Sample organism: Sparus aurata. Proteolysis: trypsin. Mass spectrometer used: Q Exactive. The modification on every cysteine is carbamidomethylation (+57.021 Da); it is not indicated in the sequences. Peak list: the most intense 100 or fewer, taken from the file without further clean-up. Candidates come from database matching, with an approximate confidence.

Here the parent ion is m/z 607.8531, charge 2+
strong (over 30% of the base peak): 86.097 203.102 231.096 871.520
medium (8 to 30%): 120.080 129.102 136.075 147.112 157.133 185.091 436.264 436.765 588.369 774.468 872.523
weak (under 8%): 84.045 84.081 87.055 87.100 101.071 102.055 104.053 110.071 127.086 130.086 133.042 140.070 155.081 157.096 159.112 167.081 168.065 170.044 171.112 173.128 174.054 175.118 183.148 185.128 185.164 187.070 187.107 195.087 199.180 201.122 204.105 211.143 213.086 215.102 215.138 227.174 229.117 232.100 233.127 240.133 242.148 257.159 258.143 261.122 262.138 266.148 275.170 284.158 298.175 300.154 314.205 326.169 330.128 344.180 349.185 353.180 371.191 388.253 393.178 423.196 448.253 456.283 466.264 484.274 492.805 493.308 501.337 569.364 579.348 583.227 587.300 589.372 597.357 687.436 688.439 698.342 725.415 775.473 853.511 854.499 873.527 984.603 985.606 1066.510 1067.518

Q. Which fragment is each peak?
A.
y(1) 147.112
y(2) 275.170
y(3) 388.253
y(4) 501.337
y(5) 588.369
y(6) 687.436
y(7) 774.468
y(8) 871.520
y(8)++ 436.264
y(9) 984.603
y(9)++ 492.805
b(2) 231.096
b(3) 344.180
y(1)-H2O 129.102
y(1)-NH3 130.086
y(2)-H2O 257.159
y(2)-NH3 258.143
y(8)-H2O 853.511
y(8)-NH3 854.499
b(2)-H2O 213.086
b(3)-H2O 326.169
a(2) 203.102
internal PS-CO 157.096
internal SV-CO 159.112
internal PS-H2O 167.081
internal SL-CO 173.128
internal LP-CO 183.148
internal PS 185.091
internal SV 187.107
internal LL-CO 199.180
internal SL 201.122
internal LP 211.143
internal LL 227.174
internal LQ 242.148
internal PSV-H2O 266.148
internal PSV 284.158
internal LPS 298.175
internal SLL 314.205
internal PSVS 371.191
internal PSVSL 484.274
internal PSVSLL 597.357
immonium E-H2O 84.045
immonium K-NH3 84.081
immonium L/I 86.097
immonium Q 101.071
immonium E 102.055
immonium L/I 13C 87.100
a(2) 13C 204.105
b(2) 13C 232.100
y(8)++ 13C 436.765
y(9)++ 13C 493.308
y(5) 13C 589.372
y(6) 13C 688.439
y(7) 13C 775.473
y(8) 13C 872.523
y(8) 13C2 873.527
y(9) 13C 985.606

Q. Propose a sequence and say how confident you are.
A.
1. TELPSVSLLQK (confidence 99%)

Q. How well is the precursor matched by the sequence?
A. By calculation the m/z is 607.8532, which means an error of -0.1 ppm.

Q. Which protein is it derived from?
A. Ig-like domain-containing protein (LOC115578672, A0A671XC09), residues 264 to 274; the same sequence is also encoded elsewhere (other genes: 44).